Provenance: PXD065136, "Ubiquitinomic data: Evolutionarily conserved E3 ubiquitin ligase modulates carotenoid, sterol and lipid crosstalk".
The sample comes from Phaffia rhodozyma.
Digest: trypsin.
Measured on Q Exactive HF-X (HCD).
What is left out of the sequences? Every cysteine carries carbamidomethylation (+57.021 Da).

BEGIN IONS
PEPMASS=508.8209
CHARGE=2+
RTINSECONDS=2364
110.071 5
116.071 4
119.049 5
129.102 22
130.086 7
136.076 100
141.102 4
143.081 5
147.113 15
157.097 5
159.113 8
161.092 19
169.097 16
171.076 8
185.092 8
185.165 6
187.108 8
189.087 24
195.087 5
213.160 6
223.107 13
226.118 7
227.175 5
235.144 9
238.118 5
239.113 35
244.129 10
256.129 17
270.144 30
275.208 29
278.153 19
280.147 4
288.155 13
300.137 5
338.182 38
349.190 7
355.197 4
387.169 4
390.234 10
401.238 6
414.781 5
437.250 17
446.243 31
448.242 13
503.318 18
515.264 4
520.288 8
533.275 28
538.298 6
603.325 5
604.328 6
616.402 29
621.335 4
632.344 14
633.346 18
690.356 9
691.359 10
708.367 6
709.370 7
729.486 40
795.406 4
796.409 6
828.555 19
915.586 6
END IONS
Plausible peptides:
  TSVLLLDKK - 99%
Mods: none
Molecular formula: C46H85N11O14
Theoretical neutral mass: 1015.6277 Da
Error: -0.5 ppm
Bonds covered: 8 of 8
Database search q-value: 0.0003
Protein match: Puromycin-sensitive aminopeptidase and related aminopeptidases (A0A0F7SL58)
Location: 518-526
Protein's organism: Phaffia rhodozyma
Measured neutral mass: 1015.627 Da
Stretches of unproven order: none
Annotation: {"129.102": "y1-18", "130.086": "y1-17", "147.113": "y1", "161.092": "a2", "171.076": "b2-18", "189.087": "b2", "270.144": "b3-18", "275.208": "y2", "288.155": "b3", "390.234": "y3", "401.238": "b4", "414.781": "y7^2+", "503.318": "y4", "616.402": "y5", "729.486": "y6", "828.555": "y7", "915.586": "y8"}